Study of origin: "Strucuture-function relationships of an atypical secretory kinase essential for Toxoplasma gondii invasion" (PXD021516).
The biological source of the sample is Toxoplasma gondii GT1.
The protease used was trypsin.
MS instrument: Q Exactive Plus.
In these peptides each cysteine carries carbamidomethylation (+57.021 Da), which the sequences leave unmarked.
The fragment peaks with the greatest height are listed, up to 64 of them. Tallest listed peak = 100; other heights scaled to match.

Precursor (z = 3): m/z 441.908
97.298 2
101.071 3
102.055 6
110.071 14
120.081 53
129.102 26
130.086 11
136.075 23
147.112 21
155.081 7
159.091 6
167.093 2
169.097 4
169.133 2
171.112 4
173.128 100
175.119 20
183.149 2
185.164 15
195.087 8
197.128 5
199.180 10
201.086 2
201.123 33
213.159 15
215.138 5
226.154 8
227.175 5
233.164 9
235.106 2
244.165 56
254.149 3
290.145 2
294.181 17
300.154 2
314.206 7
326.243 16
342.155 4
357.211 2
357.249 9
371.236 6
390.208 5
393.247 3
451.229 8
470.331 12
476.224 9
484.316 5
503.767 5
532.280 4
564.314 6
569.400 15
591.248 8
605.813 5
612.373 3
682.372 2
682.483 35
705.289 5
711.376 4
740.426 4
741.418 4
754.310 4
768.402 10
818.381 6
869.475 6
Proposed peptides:
* LFGHEYALVFK [confident, 99%]
Chemical formula: C66H94N14O15
Monoisotopic mass: 1322.7023 Da
Matched intensity: 31%
Source protein: 3-hydroxyisobutyryl-CoA hydrolase (TGGT1_224090, S7UW53)
Organism: Toxoplasma gondii
Marked peaks: 102.055 [imm(E)], 110.071 [imm(H)], 120.081 [imm(F)], 129.102 [y1-H2O], 130.086 [y1-NH3], 136.075 [imm(Y)], 147.112 [y1], 197.128 [y3²⁺], 233.164 [a2], 294.181 [y2], 342.155 [int FGH], 393.247 [y3], 503.767 [y8²⁺], 532.280 [y9²⁺], 605.813 [y10²⁺], 740.426 [y6], 818.381 [b7], 869.475 [y7]